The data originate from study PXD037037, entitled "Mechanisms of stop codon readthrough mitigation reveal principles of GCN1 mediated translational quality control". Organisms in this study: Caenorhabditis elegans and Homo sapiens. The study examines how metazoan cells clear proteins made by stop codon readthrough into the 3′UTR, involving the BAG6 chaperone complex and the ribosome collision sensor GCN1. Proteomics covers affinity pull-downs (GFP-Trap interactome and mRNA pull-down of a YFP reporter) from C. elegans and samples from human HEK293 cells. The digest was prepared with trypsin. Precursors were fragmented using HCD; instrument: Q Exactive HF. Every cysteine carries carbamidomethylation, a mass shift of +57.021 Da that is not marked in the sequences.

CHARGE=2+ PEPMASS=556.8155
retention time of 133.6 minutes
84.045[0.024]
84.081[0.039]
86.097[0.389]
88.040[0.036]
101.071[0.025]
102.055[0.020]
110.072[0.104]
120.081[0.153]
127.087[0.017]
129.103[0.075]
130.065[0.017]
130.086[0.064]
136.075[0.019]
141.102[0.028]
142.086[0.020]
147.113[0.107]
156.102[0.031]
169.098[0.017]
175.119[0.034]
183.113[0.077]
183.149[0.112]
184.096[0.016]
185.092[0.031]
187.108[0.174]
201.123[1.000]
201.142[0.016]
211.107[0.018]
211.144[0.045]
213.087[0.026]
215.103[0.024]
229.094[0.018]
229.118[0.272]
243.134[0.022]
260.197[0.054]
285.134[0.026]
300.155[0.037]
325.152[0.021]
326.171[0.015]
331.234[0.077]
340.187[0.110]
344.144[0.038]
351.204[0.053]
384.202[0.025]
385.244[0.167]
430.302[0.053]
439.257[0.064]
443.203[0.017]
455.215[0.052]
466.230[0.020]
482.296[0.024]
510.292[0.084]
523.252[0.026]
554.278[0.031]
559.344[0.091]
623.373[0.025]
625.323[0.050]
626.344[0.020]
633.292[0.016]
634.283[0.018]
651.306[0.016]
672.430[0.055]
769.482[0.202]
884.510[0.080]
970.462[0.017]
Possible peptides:
1. DLDPIEVALK [0.99]
Error: +3.6 ppm | Bonds covered: 8 of 9
Explained peaks: 84.045 imm. E-H2O | 84.081 imm. K-NH3 | 86.097 imm. L/I | 88.040 a1 | 102.055 imm. E | 129.103 y1-H2O | 130.086 y1-NH3 | 147.113 y1 | 183.149 internal PI-CO | 185.092 internal DP-CO | 201.123 a2 | 211.107 b2-H2O | 211.144 internal PI | 213.087 internal DP | 229.118 b2 | 243.134 internal IE | 260.197 y2 | 300.155 internal EVA | 326.171 internal LDP | 331.234 y3 | 340.187 internal PIE | 344.144 b3 | 385.244 y7 2+ | 430.302 y4 | 439.257 internal LDPI | 455.215 internal DPIE | 510.292 internal PIEVA | 554.278 b5 | 559.344 y5 | 623.373 internal PIEVAL | 672.430 y6 | 769.482 y7 | 884.510 y8